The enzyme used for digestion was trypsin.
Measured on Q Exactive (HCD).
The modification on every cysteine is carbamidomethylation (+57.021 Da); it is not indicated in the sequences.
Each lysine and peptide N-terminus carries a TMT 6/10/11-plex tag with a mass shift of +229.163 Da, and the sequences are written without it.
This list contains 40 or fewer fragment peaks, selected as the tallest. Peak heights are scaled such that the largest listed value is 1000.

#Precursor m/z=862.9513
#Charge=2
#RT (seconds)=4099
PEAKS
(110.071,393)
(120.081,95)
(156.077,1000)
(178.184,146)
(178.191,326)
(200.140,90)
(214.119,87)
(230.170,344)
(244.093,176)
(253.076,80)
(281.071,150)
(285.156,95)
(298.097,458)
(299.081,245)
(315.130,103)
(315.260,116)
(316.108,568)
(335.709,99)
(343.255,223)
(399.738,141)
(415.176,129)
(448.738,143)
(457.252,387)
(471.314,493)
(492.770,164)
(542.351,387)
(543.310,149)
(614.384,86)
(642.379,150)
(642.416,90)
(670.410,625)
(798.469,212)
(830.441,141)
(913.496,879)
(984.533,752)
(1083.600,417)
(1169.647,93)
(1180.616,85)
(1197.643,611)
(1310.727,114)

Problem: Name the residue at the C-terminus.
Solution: Residue: histidine (H).

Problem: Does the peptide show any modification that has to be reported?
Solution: Negative.

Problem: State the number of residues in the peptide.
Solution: The peptide has 13 residues.

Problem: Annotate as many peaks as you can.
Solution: 156.077 (y1) | 316.108 (y2) | 415.176 (y3) | 343.255 (b1) | 471.314 (b2) | 542.351 (b3) | 670.410 (b4) | 798.469 (b5) | 913.496 (b6) | 984.533 (b7) | 1083.600 (b8) | 1197.643 (b9) | 1310.727 (b10) | 298.097 (y2-H2O) | 1180.616 (b9-NH3) | 315.260 (a1) | 642.416 (a4) | 1169.647 (a9) | 214.119 (internal VN) | 244.093 (internal QD) | 285.156 (internal AVN) | 315.130 (internal QDA) | 110.071 (imm(H)) | 230.170 (tag ion)

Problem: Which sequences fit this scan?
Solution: LQAQQDAVNIVCH [confident, 99%]

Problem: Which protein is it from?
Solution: 26S proteasome non-ATPase regulatory subunit 4 (PSMD4, P55036), residues 26 to 38.